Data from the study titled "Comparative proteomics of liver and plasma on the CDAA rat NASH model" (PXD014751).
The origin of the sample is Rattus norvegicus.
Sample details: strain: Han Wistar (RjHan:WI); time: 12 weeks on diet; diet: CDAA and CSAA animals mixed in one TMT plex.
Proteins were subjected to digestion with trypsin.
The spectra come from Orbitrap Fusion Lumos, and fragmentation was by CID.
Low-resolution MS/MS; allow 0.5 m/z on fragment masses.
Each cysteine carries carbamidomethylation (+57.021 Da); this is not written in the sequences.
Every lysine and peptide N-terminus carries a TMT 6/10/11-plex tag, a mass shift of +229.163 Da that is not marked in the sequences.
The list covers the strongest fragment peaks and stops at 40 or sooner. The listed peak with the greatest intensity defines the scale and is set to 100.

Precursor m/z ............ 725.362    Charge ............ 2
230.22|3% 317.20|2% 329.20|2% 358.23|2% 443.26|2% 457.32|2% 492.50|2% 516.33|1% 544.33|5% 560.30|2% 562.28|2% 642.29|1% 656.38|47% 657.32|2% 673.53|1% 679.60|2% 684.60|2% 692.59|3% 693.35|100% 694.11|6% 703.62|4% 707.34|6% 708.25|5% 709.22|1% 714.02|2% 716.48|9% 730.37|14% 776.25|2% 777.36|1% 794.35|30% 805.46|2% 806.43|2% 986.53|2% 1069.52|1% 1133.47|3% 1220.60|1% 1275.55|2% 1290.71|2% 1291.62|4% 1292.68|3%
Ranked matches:
#1 SM[+15.9949]TNDPLEAAR (99%)
PTMs: oxidation on M2
Elemental formula: C56[13C]4H101N16[15N]O22S
Calculated mass: 1448.7132 Da
Explained intensity: 32%
Bonds covered: 2 of 10
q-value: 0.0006
Peptide ends: one end was not made by the enzyme
Fragment matches: y6 (656.38); b5 (794.35); prec-H2O(2+) (716.48); y6+i (657.32); y8(2+) (443.26)